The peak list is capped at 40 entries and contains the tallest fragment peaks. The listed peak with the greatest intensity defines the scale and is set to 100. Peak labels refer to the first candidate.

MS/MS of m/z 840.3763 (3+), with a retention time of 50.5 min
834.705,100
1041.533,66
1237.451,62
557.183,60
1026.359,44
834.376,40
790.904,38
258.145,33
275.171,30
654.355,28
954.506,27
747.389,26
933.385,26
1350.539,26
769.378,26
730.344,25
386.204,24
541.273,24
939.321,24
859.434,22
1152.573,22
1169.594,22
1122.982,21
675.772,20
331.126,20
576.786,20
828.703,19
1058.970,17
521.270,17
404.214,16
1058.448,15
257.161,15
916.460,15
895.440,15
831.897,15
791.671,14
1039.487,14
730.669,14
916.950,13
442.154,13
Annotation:
y(2) +QK	275.171
y(3) +E	404.214
y(4) +H	541.273
y(5) +I	654.355
y(6) +D	769.378
y(8) +GK	954.506
y(9) +S	1041.533
y(9)^2	521.270
y(10) +Q	1169.594
y(13)^2 +PNI	747.389
y(14)^2 +S	790.904
y(15)^2 +H	859.434
y(16)^2 +N	916.460
y(18)^2 +DM	1039.487
b(4)	442.154
b(5) +D	557.183
b(8) +MNH	939.321
b(9) +S	1026.359
b(11) +PN	1237.451
b(12) +I	1350.539
b(12)^2	675.772
b(17)^2	933.385
b(20)^2 +IHE	1122.982
y(2)-H2O	257.161
y(2)-NH3	258.145
y(3)-H2O	386.204
y(10)-NH3	1152.573
y(10)-NH3^2	576.786
prec-H2O^3	834.376
prec-NH3^3	834.705
internal SDQ	331.126
Best hit: [Gln->pyro-Glu]-QSDQDMNHSPNIQSGKDIHEQK, probability 99%
Molecular formula: C102H159N33O40S
Bonds covered: 15 of 21
From protein: Centrosome-associated protein 350 (CEP350, Q5VT06)
Taxon: Homo sapiens
Neutral mass: 2518.107 Da
Order not shown by the fragments: Q1-Q4, P10-N11, G15-K16, Q21-K22

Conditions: Species listed for the study: Homo sapiens and Mus musculus. Cleaved with trypsin. Instrument: Q Exactive.